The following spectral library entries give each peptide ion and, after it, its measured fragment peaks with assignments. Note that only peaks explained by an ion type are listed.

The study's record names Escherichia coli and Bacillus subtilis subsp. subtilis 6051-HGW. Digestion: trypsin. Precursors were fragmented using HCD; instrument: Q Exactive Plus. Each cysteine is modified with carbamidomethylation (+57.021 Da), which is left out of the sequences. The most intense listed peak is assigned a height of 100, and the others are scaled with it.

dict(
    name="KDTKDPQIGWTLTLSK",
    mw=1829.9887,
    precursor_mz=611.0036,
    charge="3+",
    ms2={129.102: (78, "y1-H2O"), 130.087: (18, "y1-NH3"), 147.112: (9, "y1"), 159.091: (25, "Imm-W"), 226.119: (52, "b2-H2O"), 234.144: (29, "y2"), 343.180: (11, "b6^2+"), 345.178: (8, "b3"), 347.230: (13, "y3"), 398.695: (37, "b7-NH3^2+"), 407.206: (7, "b7^2+"), 448.277: (25, "y4"), 460.201: (12, "int(DTKD)"), 463.753: (23, "b8^2+"), 561.361: (11, "y5"), 570.289: (21, "b5-H2O"), 588.301: (9, "b5"), 613.847: (7, "y11-NH3^2+"), 622.351: (9, "y11^2+"), 662.410: (41, "y6"), 733.882: (8, "b13-H2O^2+"), 813.406: (28, "b7"), 848.489: (27, "y7"), 905.510: (100, "y8"), 1018.604: (40, "y9"), 1243.720: (7, "y11")}
)
Match probability: 0.99